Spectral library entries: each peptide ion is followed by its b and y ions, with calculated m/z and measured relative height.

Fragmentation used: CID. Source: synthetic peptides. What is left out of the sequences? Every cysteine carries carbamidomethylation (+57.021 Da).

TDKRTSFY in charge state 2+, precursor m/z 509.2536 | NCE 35
182.081(6) y1 | 217.082(2) b2 | 251.143(1) b4^2 | 329.150(3) y2 | 345.177(1) b3 | 401.216(100) y6^2 | 418.717(13) b7^2 | 458.730(4) y7^2 |
501.278(12) b4 | 602.326(2) b5 | 673.330(5) y5 | 689.358(2) b6 | 801.425(4) y6 | 836.426(9) b7

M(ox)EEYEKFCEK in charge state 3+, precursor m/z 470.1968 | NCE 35
292.131(12) y4^2 | 356.178(38) y5^2 | 420.700(12) y6^2 | 436.186(25) y3 | 502.231(100) y7^2 | 566.753(75) y8^2 | 567.218(50) b8^2 | 583.254(38) y4 |
631.274(75) y9^2

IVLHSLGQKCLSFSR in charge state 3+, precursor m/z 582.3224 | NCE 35
213.160(8) b2 | 326.244(1) b3 | 385.187(4) y6^2 | 409.219(3) y3 | 449.234(4) y7^2 | 463.303(5) b4 | 496.251(14) y4 | 513.263(1) y8^2 |
541.774(7) y9^2 | 550.335(3) b5 | 568.816(7) b10^2 | 598.316(5) y10^2 | 609.336(11) y5 | 625.358(4) b11^2 | 641.832(35) y11^2 | 663.419(3) b6 |
668.874(1) b12^2 | 710.362(42) y12^2 | 720.440(2) b7 | 766.904(100) y13^2 | 769.366(17) y6 | 816.438(9) y14^2 | 848.499(7) b8 | 897.461(2) y7 |
976.594(3) b9